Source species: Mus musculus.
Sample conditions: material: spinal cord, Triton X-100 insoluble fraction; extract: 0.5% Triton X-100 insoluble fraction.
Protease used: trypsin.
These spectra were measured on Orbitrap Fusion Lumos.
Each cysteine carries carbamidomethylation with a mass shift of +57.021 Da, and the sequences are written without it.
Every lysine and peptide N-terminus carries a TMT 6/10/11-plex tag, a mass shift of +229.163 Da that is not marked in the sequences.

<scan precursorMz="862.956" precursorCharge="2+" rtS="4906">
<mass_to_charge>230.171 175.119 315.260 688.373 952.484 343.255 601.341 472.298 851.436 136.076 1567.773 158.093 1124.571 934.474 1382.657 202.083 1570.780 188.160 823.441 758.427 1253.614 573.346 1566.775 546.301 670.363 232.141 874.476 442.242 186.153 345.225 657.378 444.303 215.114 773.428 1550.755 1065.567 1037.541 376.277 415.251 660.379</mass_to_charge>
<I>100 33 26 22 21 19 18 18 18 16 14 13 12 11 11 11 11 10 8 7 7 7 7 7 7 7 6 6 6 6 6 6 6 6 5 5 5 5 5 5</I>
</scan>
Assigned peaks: 136.076 imm(Y), 158.093 y1-NH3, 175.119 y1, 202.083 int(NS), 215.114 y2-NH3, 230.171 intact tag, 232.141 y2, 315.260 a1, 343.255 b1, 345.225 y3, 442.242 y4-NH3, 444.303 a2, 472.298 b2, 546.301 y5, 573.346 a3, 601.341 b3, 660.379 a4, 670.363 b4-H2O, 688.373 b4, 773.428 y7, 823.441 a5, 851.436 b5, 874.476 y8, 934.474 b6-H2O, 952.484 b6, 1037.541 y9, 1065.567 b7, 1124.571 y10, 1253.614 y11, 1382.657 y12
Top candidate: IEESYTLNSNLGR
Match confidence: 99%
Molecular formula: C71[13C]4H122N19[15N]O26; Monoisotopic mass: 1723.8944 Da; Share of listed intensity explained: 85%; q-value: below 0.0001; Species: Mus musculus; Order taken from the database: S9-N10